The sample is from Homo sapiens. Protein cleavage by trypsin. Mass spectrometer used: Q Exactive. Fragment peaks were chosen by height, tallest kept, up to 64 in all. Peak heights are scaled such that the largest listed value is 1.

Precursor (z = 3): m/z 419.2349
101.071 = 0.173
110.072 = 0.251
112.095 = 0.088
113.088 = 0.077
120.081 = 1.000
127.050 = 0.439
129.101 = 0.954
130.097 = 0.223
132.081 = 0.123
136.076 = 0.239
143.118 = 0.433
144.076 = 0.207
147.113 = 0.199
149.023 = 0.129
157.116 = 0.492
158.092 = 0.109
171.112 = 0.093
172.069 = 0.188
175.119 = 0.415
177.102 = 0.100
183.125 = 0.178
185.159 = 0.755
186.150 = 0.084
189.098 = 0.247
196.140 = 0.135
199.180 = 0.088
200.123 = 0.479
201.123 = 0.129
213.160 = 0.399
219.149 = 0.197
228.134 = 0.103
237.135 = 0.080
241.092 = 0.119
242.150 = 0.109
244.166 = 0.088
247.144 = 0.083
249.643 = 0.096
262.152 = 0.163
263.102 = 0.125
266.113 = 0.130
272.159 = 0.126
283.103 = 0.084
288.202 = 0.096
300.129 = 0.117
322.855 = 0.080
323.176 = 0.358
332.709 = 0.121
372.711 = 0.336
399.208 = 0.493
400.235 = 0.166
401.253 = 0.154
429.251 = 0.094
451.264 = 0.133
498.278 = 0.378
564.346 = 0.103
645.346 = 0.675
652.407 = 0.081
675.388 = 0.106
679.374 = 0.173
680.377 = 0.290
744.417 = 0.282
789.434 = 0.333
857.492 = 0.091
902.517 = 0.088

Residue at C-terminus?
R, arginine.

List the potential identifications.
[Carbamidomethyl]-NQVLVFVHSR 90%

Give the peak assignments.
imm(Q)	101.071
imm(H)	110.072
imm(F)	120.081
a(1)+	144.076
y(1)-NH3+	158.092
b(1)+	172.069
y(1)+	175.119
y(4)++	249.643
y(2)+	262.152
b(2)-NH3+	283.103
b(2)+	300.129
y(5)++	323.176
y(6)++	372.711
y(3)+	399.208
y(7)++	429.251
y(4)+	498.278
y(5)+	645.346
y(6)+	744.417
b(7)+	857.492

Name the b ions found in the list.
b1, b2 and b7.

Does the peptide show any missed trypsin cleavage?
Zero missed sites.

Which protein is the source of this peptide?
U5 small nuclear ribonucleoprotein 200 kDa helicase (SNRNP200, O75643), residues 719 to 728.